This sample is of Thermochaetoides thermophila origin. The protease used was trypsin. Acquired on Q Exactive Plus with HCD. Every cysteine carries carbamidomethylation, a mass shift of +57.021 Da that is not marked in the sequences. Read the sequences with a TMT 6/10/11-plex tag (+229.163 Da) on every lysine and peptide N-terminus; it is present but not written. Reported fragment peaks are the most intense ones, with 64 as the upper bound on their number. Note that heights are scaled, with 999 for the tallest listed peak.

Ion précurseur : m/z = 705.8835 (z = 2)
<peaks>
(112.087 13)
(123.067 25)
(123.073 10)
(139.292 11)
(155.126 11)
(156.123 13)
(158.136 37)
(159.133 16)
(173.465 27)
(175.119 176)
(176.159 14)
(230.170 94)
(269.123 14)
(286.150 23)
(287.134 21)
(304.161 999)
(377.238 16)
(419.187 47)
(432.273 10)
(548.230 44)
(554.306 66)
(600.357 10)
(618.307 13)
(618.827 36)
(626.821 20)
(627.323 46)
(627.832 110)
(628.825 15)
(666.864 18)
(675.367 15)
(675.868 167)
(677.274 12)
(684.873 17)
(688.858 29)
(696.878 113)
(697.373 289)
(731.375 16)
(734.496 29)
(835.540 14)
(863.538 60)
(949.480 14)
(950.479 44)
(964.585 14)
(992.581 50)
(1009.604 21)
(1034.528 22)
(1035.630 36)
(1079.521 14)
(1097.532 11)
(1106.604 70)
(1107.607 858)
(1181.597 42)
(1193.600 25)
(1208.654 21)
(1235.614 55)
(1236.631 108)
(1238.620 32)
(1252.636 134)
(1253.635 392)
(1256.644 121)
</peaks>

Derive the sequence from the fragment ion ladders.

Precursor neutral mass is 1409.752 Da (m/z 705.8835, charge state 2+).

Series: y; read from: C-terminus; start: water plus a proton (19.018):
y1 175.119: +156.101 = R
y2 304.161: +129.042 = E
y3 419.187: +115.026 = D
y4 548.230: +129.043 = E
y5 677.274: +129.044 = E
y6 1034.528: +357.254 = K(+229.16)
From the end of the y ladder to the whole peptide (MH+): 376.23 = F with the terminal +229.16

For the b series, read from the N-terminus and start from a proton (1.007):
b1 377.238: +376.231 = F with the terminal +229.16
b2 734.496: +357.258 = K(+229.16)
b3 863.538: +129.042 = E
b4 992.581: +129.043 = E
b5 1107.607: +115.026 = D
Subtracting water and the last b ion from MH+: 285.14 = a gap that fits E + R, or V + W (order open)

FKEEDER matches; calculated mass 1409.756 Da.

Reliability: 99%
Fragment ions:
ion	m/z
y1	175.119
y2	304.161
y3	419.187
y4	548.230
y5	677.274
y6	1034.528
b1	377.238
b2	734.496
b3	863.538
b4	992.581
b5	1107.607
b5 2+	554.306
b6 2+	618.827
y2-H2O	286.150
y2-NH3	287.134
a3	835.540
a4	964.585
precursor-H2O 2+	696.878
precursor-NH3 2+	697.373
int. KEED	731.375
Imm-R-NH3	112.087
intact tag	230.170